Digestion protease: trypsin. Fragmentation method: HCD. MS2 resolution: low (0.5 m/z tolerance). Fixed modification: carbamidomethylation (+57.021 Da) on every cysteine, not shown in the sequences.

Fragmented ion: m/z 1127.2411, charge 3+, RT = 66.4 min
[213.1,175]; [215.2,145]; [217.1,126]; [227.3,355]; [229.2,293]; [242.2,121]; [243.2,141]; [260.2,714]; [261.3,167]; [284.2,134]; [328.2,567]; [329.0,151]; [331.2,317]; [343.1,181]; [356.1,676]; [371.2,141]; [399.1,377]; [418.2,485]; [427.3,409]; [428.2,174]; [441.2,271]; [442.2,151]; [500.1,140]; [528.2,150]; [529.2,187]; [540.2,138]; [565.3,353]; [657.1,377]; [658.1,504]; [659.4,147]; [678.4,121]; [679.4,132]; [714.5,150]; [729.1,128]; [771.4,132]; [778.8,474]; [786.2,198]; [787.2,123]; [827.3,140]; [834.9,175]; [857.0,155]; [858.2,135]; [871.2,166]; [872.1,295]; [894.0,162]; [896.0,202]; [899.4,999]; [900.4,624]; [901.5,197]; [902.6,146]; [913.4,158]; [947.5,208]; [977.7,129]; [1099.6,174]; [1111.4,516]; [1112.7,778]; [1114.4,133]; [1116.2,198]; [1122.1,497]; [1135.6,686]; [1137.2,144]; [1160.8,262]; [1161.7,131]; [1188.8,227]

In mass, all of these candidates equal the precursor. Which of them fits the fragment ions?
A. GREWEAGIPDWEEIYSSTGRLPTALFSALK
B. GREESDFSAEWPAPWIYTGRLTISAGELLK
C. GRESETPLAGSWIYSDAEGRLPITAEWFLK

Selected: A, GREWEAGIPDWEEIYSSTGRLPTALFSALK. Per candidate, the matched b and y ions number 19 for A, 2 for B and 4 for C.

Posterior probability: 0.99
Fragment assignments: 242.2 y2-H2O, 260.2 y2, 331.2 y3, 343.1 b3, 418.2 y4, 529.2 b4, 565.3 y5, 658.1 b5, 678.4 y6, 778.8 b13(2+), 786.2 b7, 787.2 b7+i, 834.9 b14(2+), 899.4 b8, 900.4 b8+i, 947.5 y9, 977.7 y18(2+), 1111.4 b10, 1135.6 y20(2+), 1160.8 b20(2+)